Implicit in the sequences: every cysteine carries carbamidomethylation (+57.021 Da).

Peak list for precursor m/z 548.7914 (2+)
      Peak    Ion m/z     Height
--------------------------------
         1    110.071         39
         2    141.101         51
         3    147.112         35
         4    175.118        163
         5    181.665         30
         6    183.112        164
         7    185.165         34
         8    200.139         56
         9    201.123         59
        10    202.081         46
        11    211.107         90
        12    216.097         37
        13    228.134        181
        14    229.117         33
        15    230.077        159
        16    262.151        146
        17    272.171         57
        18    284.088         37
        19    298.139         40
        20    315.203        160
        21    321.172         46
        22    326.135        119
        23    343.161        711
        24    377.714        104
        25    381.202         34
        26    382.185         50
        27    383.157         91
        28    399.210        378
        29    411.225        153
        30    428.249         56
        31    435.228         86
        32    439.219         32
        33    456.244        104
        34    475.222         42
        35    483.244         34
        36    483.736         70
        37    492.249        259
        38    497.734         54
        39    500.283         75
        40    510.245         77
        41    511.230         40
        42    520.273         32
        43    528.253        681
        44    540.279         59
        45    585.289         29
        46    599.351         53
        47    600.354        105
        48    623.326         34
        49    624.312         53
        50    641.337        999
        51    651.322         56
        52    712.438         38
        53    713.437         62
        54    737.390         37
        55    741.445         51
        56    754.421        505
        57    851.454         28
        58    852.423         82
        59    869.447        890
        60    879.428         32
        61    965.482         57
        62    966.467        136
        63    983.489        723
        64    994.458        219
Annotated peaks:
mz,ion
110.071,immonium H
175.118,y(1)+
200.139,a(2)+
201.123,int DL-CO
202.081,int ND-CO
211.107,b(2)-NH3+
228.134,b(2)+
229.117,int DL
230.077,int ND
262.151,y(2)+
321.172,y(5)++
326.135,b(3)-NH3+
343.161,b(3)+
377.714,y(6)++
381.202,y(3)-H2O+
382.185,y(3)-NH3+
399.210,y(3)+
428.249,a(4)+
435.228,y(7)++
439.219,b(4)-NH3+
456.244,b(4)+
483.244,y(8)-H2O++
483.736,y(8)-NH3++
492.249,y(8)++
510.245,y(4)-H2O+
511.230,y(4)-NH3+
528.253,y(4)+
540.279,prec-NH3++
623.326,y(5)-H2O+
624.312,y(5)-NH3+
641.337,y(5)+
737.390,y(6)-NH3+
754.421,y(6)+
852.423,y(7)-NH3+
869.447,y(7)+
965.482,y(8)-H2O+
966.467,y(8)-NH3+
983.489,y(8)+
Call: INDLLEHSR (99%)
PTMs: none; Molecular formula: C46H77N15O16; Calculated mass: 1095.5673 Da; Explained intensity: 81%; Backbone bonds with an ion: 8 of 8; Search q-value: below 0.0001; Source protein: RNA polymerase sigma factor SigB (sigB, P9WGI5); Location: 205-213; Organism: Mycobacterium tuberculosis; Precursor neutral mass: 1095.568 Da

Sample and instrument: In terms of species, the sample is from Mycobacterium tuberculosis H37Rv. The digest was prepared with trypsin. Data acquired on Orbitrap Eclipse.